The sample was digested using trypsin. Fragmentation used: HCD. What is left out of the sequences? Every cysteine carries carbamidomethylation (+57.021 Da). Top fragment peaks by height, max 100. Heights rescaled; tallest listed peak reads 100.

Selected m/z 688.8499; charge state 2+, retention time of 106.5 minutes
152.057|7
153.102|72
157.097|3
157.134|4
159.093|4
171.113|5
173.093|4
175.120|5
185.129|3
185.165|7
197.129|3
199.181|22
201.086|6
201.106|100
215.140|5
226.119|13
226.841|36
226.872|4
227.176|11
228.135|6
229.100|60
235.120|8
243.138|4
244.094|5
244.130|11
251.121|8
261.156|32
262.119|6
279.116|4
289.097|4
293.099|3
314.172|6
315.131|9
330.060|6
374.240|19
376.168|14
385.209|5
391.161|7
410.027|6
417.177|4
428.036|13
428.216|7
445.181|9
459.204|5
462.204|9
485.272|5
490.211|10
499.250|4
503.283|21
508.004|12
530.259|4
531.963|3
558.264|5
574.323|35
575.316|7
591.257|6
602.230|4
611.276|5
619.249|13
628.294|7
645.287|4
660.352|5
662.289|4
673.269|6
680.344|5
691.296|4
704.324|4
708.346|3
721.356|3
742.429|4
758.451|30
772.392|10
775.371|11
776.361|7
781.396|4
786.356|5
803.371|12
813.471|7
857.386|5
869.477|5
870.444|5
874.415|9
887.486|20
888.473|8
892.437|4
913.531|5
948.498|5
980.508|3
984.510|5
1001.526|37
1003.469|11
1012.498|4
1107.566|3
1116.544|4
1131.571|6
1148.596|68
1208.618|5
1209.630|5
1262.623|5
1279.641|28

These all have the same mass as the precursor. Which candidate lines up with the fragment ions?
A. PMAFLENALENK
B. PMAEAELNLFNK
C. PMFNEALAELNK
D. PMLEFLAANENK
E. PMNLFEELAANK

C, PMFNEALAELNK.

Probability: 99%
Assignments:
  157.134 internal AL-CO
  173.093 internal EA-CO
  185.129 internal AL
  201.086 internal EA
  201.106 a2
  228.135 internal LN
  229.100 b2
  244.094 internal NE
  244.130 y2-NH3
  251.121 internal MF-CO
  261.156 y2
  262.119 internal FN
  279.116 internal MF
  314.172 internal EAL
  315.131 internal NEA
  374.240 y3
  376.168 b3
  385.209 internal EALA
  391.161 internal FNE
  428.216 internal NEAL
  485.272 y4-H2O
  490.211 b4
  503.283 y4
  574.323 y5
  591.257 a5
  602.230 b5-NH3
  619.249 b5
  673.269 b6-NH3
  680.344 precursor-NH3(2+)
  758.451 y7
  786.356 b7-NH3
  803.371 b7
  857.386 b8-NH3
  869.477 y8-H2O
  870.444 y8-NH3
  874.415 b8
  887.486 y8
  984.510 y9-NH3
  1001.526 y9
  1003.469 b9
  1116.544 b10
  1131.571 y10-NH3
  1148.596 y10
  1262.623 y11-NH3
  1279.641 y11